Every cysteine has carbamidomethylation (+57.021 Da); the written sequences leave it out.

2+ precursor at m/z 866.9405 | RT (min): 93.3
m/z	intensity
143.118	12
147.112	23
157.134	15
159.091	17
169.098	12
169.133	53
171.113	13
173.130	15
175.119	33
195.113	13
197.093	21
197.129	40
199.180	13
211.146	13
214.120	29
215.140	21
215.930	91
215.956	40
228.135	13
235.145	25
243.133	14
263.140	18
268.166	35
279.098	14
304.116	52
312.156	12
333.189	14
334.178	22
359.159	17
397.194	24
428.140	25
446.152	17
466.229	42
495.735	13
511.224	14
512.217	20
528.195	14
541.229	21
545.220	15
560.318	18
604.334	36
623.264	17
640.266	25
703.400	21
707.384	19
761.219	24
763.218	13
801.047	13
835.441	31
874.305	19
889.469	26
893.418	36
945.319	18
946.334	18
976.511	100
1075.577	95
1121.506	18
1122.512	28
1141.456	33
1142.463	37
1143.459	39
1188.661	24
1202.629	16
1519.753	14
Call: VNDDTIVSWVNETLK
Confidence: 0.99
Modified residues: none; Error: -0.9 ppm; Matched intensity: 27%; Neutral mass: 1731.866 Da; Order not shown by the fragments: V1-N2, D3-T5, N11-L14
Assignments: y1 147.112; y5 604.334; y6 703.400; y7 889.469; y8 976.511; y9 1075.577; y10 1188.661; y13 1519.753; b2 214.120; b5 545.220; b2-NH3 197.093; b5-NH3 528.195; int NDDT 446.152; W immonium 159.091

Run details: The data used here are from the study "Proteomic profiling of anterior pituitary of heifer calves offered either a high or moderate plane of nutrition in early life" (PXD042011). Organism of origin: Bos taurus. Sample details: material: anterior pituitary; time: 21 weeks of age. The proteins had been digested by trypsin. The fragmentation method was HCD, and the measurements were made on Q Exactive HF.